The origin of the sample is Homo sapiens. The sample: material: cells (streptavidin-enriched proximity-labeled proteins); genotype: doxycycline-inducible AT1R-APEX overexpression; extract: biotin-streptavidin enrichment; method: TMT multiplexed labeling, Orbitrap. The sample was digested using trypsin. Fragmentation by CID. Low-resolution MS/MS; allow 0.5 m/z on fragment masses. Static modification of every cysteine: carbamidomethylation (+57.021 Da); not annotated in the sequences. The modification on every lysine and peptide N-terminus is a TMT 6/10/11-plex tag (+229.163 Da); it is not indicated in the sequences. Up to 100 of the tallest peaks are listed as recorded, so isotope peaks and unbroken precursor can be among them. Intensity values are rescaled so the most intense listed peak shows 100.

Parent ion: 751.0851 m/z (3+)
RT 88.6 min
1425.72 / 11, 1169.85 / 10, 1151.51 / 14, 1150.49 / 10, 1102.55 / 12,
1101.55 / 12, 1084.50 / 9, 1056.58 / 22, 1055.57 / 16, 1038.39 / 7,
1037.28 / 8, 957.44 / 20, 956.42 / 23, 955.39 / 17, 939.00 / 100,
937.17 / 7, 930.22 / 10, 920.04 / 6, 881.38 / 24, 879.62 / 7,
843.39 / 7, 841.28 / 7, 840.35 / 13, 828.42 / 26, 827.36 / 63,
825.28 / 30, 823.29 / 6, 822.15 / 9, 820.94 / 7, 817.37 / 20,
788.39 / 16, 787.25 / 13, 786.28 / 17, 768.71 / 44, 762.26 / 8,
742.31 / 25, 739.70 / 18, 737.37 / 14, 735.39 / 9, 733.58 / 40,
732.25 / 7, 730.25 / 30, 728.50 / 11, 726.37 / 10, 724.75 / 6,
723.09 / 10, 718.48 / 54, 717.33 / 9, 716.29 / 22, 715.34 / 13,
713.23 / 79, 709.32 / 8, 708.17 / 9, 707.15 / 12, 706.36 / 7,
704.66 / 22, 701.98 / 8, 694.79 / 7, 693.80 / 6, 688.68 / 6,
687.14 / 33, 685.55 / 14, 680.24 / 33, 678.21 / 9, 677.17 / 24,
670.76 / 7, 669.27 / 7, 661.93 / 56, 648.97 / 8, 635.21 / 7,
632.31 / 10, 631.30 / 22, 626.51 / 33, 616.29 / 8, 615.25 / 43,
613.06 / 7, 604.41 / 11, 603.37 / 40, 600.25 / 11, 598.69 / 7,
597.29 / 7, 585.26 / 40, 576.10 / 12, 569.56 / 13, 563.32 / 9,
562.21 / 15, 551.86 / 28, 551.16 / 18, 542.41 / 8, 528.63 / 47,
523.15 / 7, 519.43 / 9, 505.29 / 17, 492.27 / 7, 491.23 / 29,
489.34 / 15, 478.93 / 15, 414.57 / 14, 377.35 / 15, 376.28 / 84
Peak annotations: 376.28: y1 | 377.35: y1 M+1 | 491.23: y2 | 492.27: y2 M+1 | 519.43: b8-H2O^2+ | 528.63: b8^2+ | 542.41: y7^2+ | 562.21: y3 | 585.26: b9^2+ | 598.69: y8^2+ | 600.25: b3 | 648.97: b10^2+ | 669.27: b4-H2O | 677.17: y4 | 678.21: y4 M+1 | 687.14: b4 | 704.66: y10^2+ | 706.36: b11^2+ | 733.58: y11^2+ | 786.28: b5 | 825.28: b6-H2O | 840.35: y5 | 841.28: y5 M+1 | 843.39: b6 | 937.17: y6-H2O | 955.39: y6 | 956.42: b7 | 1055.57: b8
Peptide matches:
* ALWSVGLVIQDYDADK, probability 99%
Calculated monoisotopic mass: 2250.2302 Da; Precursor mass error: +1.5 ppm; Share of listed intensity explained: 30%; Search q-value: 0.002; Species: Homo sapiens; Cleavage: one end was not made by the enzyme